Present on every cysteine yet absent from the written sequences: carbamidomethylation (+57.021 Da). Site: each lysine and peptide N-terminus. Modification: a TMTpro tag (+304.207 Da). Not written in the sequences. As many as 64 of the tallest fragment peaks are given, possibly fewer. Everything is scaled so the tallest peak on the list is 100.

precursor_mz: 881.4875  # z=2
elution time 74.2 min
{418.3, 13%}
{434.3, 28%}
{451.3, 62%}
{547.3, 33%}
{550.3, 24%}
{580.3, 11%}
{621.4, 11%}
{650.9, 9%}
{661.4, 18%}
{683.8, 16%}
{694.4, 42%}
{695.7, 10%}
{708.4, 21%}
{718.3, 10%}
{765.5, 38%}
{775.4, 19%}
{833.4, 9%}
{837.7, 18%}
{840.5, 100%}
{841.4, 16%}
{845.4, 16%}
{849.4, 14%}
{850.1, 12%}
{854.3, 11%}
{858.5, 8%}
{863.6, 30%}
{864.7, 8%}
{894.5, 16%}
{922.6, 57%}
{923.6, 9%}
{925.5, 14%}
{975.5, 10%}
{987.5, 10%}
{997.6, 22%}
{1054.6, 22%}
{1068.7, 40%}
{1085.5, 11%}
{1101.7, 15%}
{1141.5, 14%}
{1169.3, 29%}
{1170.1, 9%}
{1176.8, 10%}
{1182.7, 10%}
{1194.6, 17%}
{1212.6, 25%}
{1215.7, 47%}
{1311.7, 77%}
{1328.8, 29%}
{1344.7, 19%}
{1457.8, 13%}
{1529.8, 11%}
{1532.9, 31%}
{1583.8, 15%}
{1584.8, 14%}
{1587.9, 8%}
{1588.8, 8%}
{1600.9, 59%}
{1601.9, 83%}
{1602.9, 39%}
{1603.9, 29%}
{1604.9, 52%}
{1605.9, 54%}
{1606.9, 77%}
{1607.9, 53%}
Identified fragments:
mz,ion
434.3,b1
451.3,y1
547.3,b2
550.3,y2
621.4,y3
694.4,b3
708.4,y4
765.5,b4
925.5,b5
997.6,y6
1054.6,b6
1068.7,y7
1141.5,b7
1194.6,b8-H2O
1212.6,b8
1215.7,y8
1311.7,b9
1328.8,y9
Hits: {"ELFACESAVK": 0.99}
Mods: only the fixed ones | Elemental formula: C66[13C]14H130N14[15N]4O23S | Calculated mass: 1760.9628 Da | Backbone bonds with an ion: 9 of 9 | Protein: UPF0415 protein C7orf25 (C7orf25, Q9BPX7)

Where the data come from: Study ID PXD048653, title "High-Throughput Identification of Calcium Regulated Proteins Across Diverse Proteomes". The material is from Homo sapiens. The sample: strain: HEK293T; material: cell lysate, soluble fraction after heating; treatment: thermal gradient 42-62 °C (PISA); fraction: 3. The digestion used trypsin. Peptides were fragmented with CID and the spectra were recorded on Orbitrap Eclipse. Fragments were measured at unit resolution, so match them within 0.5 m/z.